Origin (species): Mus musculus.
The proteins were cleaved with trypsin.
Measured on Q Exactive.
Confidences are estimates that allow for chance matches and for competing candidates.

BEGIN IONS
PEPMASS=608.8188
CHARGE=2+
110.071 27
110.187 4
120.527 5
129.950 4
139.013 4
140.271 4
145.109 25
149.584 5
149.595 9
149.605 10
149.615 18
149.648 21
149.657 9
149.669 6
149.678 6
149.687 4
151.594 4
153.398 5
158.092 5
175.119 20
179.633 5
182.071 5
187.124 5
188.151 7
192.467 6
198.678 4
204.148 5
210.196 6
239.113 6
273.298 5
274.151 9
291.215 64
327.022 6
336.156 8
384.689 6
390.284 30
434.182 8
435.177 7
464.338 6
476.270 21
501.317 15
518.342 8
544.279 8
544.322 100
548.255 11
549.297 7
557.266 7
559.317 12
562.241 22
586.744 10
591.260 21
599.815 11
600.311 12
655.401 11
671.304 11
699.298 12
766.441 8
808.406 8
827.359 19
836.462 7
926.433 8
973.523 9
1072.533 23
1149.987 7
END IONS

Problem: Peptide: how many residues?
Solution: 7 residues long.

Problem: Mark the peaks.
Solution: y1 +K[+144.1021] (291.215), y2 +V (390.284), y3 +Q (518.342), y4 +H (655.401), b1 +[+144.1021]-E (274.151), b2 +C[+57.0215] (434.182), b3 +Q (562.241), b4 +H (699.298), b5 +Q (827.359), b6 +V (926.433), y3-NH3 (501.317), a4 (671.304), prec-H2O 2+ (599.815), prec-NH3 2+ (600.311), imm H (110.071), tag ion (145.109)

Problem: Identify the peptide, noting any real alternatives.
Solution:
- [+144.1021]-EC[+57.0215]QHQVK[+144.1021] (firm)

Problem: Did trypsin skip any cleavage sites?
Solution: There are none.

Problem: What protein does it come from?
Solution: Coiled-coil domain-containing protein 40 (Ccdc40, Q8BI79), residues 572 to 578.

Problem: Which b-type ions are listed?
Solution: b1, b2, b3, b4, b5 and b6.